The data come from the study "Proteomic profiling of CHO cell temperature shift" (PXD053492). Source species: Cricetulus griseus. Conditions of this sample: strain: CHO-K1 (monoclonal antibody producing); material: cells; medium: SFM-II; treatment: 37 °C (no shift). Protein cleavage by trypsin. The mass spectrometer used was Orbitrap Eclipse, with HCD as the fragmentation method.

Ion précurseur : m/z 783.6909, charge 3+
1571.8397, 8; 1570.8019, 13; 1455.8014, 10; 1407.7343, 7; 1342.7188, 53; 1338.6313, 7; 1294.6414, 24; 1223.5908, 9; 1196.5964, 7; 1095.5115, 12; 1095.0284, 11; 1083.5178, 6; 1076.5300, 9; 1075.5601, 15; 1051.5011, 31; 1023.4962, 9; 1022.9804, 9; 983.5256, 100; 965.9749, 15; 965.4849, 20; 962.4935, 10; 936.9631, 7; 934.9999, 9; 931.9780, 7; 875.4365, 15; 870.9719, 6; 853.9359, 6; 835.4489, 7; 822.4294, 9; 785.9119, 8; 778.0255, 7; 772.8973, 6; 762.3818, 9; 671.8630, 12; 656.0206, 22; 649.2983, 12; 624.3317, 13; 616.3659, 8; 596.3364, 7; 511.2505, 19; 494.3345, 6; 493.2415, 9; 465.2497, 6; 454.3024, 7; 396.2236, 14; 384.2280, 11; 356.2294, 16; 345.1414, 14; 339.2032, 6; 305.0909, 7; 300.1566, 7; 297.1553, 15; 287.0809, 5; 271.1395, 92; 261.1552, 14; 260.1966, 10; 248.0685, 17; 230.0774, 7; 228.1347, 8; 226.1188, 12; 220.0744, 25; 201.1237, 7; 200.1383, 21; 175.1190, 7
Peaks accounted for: 261.1552 (y2), 649.2983 (y5), 762.3818 (y6), 962.4935 (y8), 1294.6414 (y11), 1407.7343 (y12), 772.8973 (y13++), 822.4294 (y14++), 936.9631 (y17++), 965.4849 (y18++), 1022.9804 (y19++), 1051.5011 (y20++), 1095.0284 (y21++), 248.0685 (b2), 305.0909 (b3), 287.0809 (b3-H2O), 220.0744 (a2), 778.0255 (precursor-NH3+++), 230.0774 (int. GN(deam)G)
ID: C(cam)SGN(deam)GGGDVHLGFQSLLC(cam)EVNK
Posterior probability: 0.95
Other contenders: none
Modified residues: carbamidomethylation on C1, deamidation on N4 and carbamidomethylation on C18
Explained intensity: 26%
Bonds covered: 13 of 21
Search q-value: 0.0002
Residues whose order the peaks leave open: G6-D8, G12-Q14, S15-L16, C18-V20, N21-K22